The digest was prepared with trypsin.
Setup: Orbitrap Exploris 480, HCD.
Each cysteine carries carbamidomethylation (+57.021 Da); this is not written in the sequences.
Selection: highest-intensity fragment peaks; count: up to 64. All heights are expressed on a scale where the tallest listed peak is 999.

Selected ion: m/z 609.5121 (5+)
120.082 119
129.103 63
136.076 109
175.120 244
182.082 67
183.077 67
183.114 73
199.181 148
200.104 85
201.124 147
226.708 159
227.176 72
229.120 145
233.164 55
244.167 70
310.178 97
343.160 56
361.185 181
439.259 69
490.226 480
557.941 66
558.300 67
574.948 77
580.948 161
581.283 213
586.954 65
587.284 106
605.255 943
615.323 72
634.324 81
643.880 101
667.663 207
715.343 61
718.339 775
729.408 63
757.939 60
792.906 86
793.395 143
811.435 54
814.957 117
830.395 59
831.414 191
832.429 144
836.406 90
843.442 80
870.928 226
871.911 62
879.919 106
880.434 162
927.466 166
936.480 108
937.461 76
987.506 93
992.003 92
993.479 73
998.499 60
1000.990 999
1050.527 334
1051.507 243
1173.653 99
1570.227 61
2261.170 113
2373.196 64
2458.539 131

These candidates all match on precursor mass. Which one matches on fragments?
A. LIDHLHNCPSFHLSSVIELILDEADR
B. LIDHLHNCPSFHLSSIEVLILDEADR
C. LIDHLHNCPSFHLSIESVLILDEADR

Answer: B
Matches among the b and y ions: 15 for A, 18 for B and 15 for C.

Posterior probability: 0.99
Fragment annotation: imm F 120.082 | y1 175.120 | internal LS-H2O 183.114 | a2 199.181 | internal LS 201.124 | b2 227.176 | internal ID 229.120 | y3 361.185 | y4 490.226 | b14³⁺ 557.941 | b15³⁺ 586.954 | b15³⁺+i 587.284 | y5 605.255 | b17³⁺ 667.663 | y6 718.339 | b6 729.408 | b13²⁺ 792.906 | y7 831.414 | b14²⁺ 836.406 | b7 843.442 | b15-H2O²⁺ 870.928 | b15²⁺ 879.919 | y8-NH3 927.466 | b16²⁺ 936.480 | b17²⁺ 1000.990 | b18²⁺ 1050.527